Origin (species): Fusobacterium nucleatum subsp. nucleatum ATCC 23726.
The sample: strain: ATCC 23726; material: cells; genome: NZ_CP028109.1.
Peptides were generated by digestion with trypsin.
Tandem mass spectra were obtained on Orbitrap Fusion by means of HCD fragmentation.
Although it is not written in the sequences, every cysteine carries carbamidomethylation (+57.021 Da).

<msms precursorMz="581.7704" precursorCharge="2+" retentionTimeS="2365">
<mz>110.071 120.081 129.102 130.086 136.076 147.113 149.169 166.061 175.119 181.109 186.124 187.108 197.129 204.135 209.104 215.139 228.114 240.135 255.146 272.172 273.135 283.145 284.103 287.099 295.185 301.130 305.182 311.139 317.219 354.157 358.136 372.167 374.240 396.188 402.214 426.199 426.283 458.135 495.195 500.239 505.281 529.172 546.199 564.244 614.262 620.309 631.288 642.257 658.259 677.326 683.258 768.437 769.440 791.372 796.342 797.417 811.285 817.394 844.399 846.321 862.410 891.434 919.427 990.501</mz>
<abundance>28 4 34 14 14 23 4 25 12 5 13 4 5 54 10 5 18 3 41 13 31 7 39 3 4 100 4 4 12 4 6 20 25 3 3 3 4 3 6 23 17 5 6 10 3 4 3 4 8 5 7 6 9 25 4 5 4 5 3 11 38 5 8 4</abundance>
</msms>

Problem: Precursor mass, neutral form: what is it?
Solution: 1161.526 Da, obtained as 2 × (m/z − 1.00728).

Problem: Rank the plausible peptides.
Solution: YHAGNN(deam)MGIGK (0.95)

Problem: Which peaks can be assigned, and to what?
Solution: 110.071 = immonium H, 129.102 = y1-H2O, 130.086 = y1-NH3, 136.076 = immonium Y, 147.113 = y1, 181.109 = internal HA-CO, 186.124 = y2-H2O, 187.108 = y2-NH3, 204.135 = y2, 209.104 = internal HA, 273.135 = a2, 287.099 = internal GNN(deam), 301.130 = b2, 317.219 = y3, 354.157 = b3-H2O, 358.136 = internal AGNN(deam), 372.167 = b3, 374.240 = y4, 396.188 = y8²⁺, 500.239 = y10²⁺, 505.281 = y5, 620.309 = y6, 658.259 = b6, 791.372 = y8, 846.321 = b8, 862.410 = y9

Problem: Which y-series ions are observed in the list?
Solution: y1, y2, y3, y4, y5, y6, y8, y9 and y10.

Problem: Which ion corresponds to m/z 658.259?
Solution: m/z 658.259 is assigned as b6, that is, the first 6 residues (YHAGNN), charge 1+.

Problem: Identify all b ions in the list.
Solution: b2, b3, b6 and b8.